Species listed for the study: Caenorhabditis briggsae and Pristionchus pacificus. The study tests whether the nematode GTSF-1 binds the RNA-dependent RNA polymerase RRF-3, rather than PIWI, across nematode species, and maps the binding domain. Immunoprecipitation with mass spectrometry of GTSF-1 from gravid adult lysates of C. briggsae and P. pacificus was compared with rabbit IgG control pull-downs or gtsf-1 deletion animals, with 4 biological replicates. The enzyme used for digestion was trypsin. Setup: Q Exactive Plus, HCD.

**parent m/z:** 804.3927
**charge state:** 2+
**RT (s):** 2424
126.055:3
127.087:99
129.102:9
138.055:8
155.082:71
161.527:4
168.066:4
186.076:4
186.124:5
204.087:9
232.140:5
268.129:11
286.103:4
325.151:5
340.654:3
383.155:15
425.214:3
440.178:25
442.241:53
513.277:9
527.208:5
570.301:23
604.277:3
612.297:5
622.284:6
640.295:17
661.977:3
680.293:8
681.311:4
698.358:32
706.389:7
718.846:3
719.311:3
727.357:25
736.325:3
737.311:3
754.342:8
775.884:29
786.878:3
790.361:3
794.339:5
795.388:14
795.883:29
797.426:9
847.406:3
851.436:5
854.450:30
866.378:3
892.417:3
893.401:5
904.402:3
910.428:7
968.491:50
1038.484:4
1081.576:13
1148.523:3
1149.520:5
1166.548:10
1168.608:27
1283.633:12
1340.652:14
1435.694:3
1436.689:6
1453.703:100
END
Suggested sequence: GPP[+15.9949]GDSINGVQGAP[+15.9949]GPR
Assignment confidence: leaning
Annotated peaks: [(1453.703, "y15"), (127.087, "a2"), (155.082, "b2"), (442.241, "y4"), (968.491, "y10"), (698.358, "y7"), (854.450, "y9"), (775.884, "y16++"), (795.883, "parent-NH3++"), (1168.608, "y12"), (440.178, "b5"), (727.357, "y15++"), (570.301, "y6"), (640.295, "b7"), (383.155, "internal-PP[+15.9949]GD"), (1340.652, "y14"), (795.388, "parent-H2O++"), (1081.576, "y11"), (1283.633, "y13"), (268.129, "b3"), (1166.548, "b13"), (797.426, "y8"), (513.277, "y5"), (754.342, "b8"), (910.428, "b10"), (622.284, "b7-H2O"), (1436.689, "y15-NH3"), (527.208, "b6"), (794.339, "b9-NH3"), (612.297, "a7"), (325.151, "b4"), (1149.520, "b13-NH3"), (893.401, "b10-NH3"), (1038.484, "b11"), (286.103, "internal-P[+15.9949]GD"), (892.417, "b10-H2O"), (425.214, "y4-NH3"), (737.311, "b8-NH3"), (1435.694, "y15-H2O"), (718.846, "y15-NH3++"), (736.325, "b8-H2O")]